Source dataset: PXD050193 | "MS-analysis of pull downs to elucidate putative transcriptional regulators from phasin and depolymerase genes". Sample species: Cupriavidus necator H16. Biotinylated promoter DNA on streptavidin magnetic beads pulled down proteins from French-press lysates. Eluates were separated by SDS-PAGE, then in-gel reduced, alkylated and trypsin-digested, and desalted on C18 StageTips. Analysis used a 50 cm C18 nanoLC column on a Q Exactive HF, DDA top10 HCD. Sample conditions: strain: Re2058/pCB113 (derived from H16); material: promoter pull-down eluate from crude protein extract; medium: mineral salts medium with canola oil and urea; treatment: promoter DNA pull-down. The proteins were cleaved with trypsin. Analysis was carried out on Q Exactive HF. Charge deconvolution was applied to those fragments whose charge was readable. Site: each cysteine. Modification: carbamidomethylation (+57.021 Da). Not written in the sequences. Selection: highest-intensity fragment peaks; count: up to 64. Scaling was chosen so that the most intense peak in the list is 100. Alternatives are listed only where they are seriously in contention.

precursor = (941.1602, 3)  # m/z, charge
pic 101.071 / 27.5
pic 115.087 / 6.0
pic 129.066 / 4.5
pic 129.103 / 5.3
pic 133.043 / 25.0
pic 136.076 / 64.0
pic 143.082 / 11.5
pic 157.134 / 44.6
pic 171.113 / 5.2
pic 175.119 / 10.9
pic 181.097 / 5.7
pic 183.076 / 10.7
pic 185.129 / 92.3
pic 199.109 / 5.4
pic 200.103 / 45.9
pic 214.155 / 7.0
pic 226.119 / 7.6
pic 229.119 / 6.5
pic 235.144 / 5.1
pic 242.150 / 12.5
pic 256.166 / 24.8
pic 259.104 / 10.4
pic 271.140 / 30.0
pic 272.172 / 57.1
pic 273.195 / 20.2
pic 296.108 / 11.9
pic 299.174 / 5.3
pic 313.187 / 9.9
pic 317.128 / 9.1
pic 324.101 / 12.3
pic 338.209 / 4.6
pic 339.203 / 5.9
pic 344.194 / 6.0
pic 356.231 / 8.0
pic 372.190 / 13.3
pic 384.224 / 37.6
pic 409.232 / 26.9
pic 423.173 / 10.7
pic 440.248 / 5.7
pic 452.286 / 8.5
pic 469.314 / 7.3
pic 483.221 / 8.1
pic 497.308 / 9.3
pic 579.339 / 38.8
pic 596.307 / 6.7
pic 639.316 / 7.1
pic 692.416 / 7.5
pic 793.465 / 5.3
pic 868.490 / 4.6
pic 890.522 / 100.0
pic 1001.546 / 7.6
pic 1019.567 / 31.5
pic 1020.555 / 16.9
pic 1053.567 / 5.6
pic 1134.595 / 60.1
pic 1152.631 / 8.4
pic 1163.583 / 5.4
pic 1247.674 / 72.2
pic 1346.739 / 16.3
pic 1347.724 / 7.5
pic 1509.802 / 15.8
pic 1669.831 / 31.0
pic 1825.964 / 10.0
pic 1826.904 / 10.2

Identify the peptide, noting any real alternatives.
LAAQLGSNLQGVCYVLDEPTIGLHPR (prob. 99%)

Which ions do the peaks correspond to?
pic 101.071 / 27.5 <imm. Q>
pic 115.087 / 6.0 <internal AA-CO>
pic 129.066 / 4.5 <none>
pic 129.103 / 5.3 <none>
pic 133.043 / 25.0 <imm. C(cam)>
pic 136.076 / 64.0 <imm. Y>
pic 143.082 / 11.5 <internal AA>
pic 157.134 / 44.6 <a2>
pic 171.113 / 5.2 <internal LG>
pic 175.119 / 10.9 <y1>
pic 181.097 / 5.7 <internal PT-H2O>
pic 183.076 / 10.7 <none>
pic 185.129 / 92.3 <b2>
pic 199.109 / 5.4 <internal PT>
pic 200.103 / 45.9 <internal AQ>
pic 214.155 / 7.0 <internal QL-CO>
pic 226.119 / 7.6 <none>
pic 229.119 / 6.5 <internal LD>
pic 235.144 / 5.1 <none>
pic 242.150 / 12.5 <internal QL>
pic 256.166 / 24.8 <b3>
pic 259.104 / 10.4 <internal GSN>
pic 271.140 / 30.0 <internal AAQ>
pic 272.172 / 57.1 <y2>
pic 273.195 / 20.2 <none>
pic 296.108 / 11.9 <internal CY-CO>
pic 299.174 / 5.3 <internal QLG>
pic 313.187 / 9.9 <internal AQL>
pic 317.128 / 9.1 <internal GVC>
pic 324.101 / 12.3 <internal CY>
pic 338.209 / 4.6 <none>
pic 339.203 / 5.9 <none>
pic 344.194 / 6.0 <none>
pic 356.231 / 8.0 <a4>
pic 372.190 / 13.3 <internal LGSN>
pic 384.224 / 37.6 <b4>
pic 409.232 / 26.9 <y3>
pic 423.173 / 10.7 <internal VCY>
pic 440.248 / 5.7 <none>
pic 452.286 / 8.5 <none>
pic 469.314 / 7.3 <a5>
pic 483.221 / 8.1 <none>
pic 497.308 / 9.3 <b5>
pic 579.339 / 38.8 <y5>
pic 596.307 / 6.7 <none>
pic 639.316 / 7.1 <none>
pic 692.416 / 7.5 <y6>
pic 793.465 / 5.3 <y7>
pic 868.490 / 4.6 <b9>
pic 890.522 / 100.0 <y8>
pic 1001.546 / 7.6 <y9-H2O>
pic 1019.567 / 31.5 <y9>
pic 1020.555 / 16.9 <none>
pic 1053.567 / 5.6 <b11>
pic 1134.595 / 60.1 <y10>
pic 1152.631 / 8.4 <b12>
pic 1163.583 / 5.4 <none>
pic 1247.674 / 72.2 <y11>
pic 1346.739 / 16.3 <y12>
pic 1347.724 / 7.5 <none>
pic 1509.802 / 15.8 <y13>
pic 1669.831 / 31.0 <y14>
pic 1825.964 / 10.0 <none>
pic 1826.904 / 10.2 <none>

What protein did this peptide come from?
UvrABC system protein A (uvrA2, Q0K0W6), residues 1450 to 1475.

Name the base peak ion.
The peak at m/z 890.522 is assigned to y8, which represents the last 8 residues (PTIGLHPR), charge 1+.

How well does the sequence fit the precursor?
Calculation gives m/z 941.1604, hence an error of -0.2 ppm.